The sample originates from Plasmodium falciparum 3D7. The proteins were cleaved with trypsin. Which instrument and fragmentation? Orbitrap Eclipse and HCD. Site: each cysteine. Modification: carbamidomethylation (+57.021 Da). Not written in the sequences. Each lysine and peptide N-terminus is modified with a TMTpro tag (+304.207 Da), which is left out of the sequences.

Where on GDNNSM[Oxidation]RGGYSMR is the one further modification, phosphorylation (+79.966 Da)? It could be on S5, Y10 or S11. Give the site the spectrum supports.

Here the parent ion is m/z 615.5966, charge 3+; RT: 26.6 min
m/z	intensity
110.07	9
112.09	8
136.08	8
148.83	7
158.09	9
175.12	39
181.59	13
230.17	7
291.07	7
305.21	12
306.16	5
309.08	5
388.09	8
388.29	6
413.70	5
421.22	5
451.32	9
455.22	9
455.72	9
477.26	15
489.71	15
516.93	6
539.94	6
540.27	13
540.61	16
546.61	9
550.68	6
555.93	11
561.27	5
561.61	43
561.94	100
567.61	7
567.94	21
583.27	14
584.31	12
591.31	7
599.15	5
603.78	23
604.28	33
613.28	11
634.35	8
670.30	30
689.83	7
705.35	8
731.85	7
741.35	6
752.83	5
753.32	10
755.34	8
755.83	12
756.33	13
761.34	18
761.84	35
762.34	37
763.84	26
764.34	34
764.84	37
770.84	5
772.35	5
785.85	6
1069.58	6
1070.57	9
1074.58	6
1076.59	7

The peptide is GDNNS[Phospho]M[Oxidation]RGGYSMR; the site is S5. There is a fit between y7^2 at 413.70, y5 at 613.28 and y6 at 670.30 and S5, and none between y7^2 at 413.70, y5 at 613.28 and y6 at 670.30 and Y10. y7^2 at 413.70, y5 at 613.28 and y6 at 670.30 can be matched with the modification on S5, but not with it on S11.

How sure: secure
Peak identities: 112.09 imm(R-17), 136.08 imm(Y), 158.09 y1-17, 175.12 y1, 305.21 tag ion, 306.16 y2, 413.70 y7^2, 477.26 b2, 591.31 b3, 613.28 y5, 670.30 y6, 705.35 b4